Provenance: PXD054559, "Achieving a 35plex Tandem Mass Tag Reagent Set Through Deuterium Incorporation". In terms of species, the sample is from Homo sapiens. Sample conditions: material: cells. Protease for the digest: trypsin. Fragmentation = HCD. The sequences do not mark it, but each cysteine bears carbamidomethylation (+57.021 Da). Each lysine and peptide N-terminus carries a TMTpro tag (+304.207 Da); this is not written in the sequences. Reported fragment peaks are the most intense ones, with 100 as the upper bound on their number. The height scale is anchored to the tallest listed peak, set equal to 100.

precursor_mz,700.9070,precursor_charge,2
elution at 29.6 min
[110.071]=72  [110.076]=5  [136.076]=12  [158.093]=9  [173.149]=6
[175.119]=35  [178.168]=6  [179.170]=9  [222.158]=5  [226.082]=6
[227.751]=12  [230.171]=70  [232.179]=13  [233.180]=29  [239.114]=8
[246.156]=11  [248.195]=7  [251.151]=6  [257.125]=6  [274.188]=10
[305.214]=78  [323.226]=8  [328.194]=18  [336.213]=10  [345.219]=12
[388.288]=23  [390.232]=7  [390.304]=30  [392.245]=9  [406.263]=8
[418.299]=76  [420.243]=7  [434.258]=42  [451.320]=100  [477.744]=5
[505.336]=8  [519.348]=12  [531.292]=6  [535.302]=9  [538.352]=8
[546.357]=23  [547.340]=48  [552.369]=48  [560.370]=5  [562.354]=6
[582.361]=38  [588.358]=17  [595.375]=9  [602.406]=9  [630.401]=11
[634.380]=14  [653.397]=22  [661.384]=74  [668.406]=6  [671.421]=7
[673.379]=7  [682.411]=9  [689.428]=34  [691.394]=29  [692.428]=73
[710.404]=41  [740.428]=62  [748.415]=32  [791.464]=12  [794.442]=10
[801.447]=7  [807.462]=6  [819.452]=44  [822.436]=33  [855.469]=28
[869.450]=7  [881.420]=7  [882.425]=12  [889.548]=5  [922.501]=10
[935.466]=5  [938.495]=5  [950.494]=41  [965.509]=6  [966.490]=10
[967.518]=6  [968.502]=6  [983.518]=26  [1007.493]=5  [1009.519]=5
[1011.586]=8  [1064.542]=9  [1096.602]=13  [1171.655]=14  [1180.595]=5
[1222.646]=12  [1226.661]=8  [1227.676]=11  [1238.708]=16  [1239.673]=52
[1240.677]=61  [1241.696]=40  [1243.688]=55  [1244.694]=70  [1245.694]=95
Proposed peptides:
  LQDSAMK - high, 99%
Elemental formula: C48[13C]14H107N11[15N]4O18S
Calculated mass: 1399.7990 Da
Mass error: +0.3 ppm
Bonds covered: 6 of 6
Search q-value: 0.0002
Taxon: Homo sapiens
Order not shown by the fragments: none
Peak identities: 451.320 = y1 | 582.361 = y2 | 653.397 = y3 | 740.428 = y4 | 983.518 = y6 | 418.299 = b1 | 546.357 = b2 | 661.384 = b3 | 748.415 = b4 | 819.452 = b5 | 950.494 = b6 | 965.509 = y6-H2O | 966.490 = y6-NH3 | 801.447 = b5-H2O | 390.304 = a1 | 922.501 = a6 | 305.214 = intact tag